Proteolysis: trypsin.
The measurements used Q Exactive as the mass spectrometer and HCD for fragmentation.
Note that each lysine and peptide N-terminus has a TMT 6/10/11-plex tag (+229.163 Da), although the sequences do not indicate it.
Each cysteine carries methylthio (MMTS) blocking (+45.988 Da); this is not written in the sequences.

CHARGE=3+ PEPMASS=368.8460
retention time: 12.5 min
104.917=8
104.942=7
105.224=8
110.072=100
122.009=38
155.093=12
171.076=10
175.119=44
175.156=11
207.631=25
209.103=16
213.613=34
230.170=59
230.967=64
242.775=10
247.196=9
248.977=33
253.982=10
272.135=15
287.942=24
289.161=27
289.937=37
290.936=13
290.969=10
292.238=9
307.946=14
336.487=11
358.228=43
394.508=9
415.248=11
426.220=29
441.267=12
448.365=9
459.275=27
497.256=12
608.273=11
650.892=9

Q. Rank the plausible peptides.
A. QTCAHNR [99%]

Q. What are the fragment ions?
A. 110.072: H immonium | 175.119: y1 | 209.103: int(AH) | 213.613: y3^2 | 230.170: tag ion | 272.135: y2-NH3 | 289.161: y2 | 358.228: b1 | 426.220: y3 | 441.267: b2-H2O | 459.275: b2 | 497.256: y4 | 608.273: b3

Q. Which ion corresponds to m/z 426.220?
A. Assignment for m/z 426.220: y3, i.e. the last 3 residues (HNR), charge 1+.

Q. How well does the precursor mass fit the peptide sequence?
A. With a calculated m/z of 368.8462, the error comes to -0.5 ppm.

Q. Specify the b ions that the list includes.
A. b1, b2 and b3.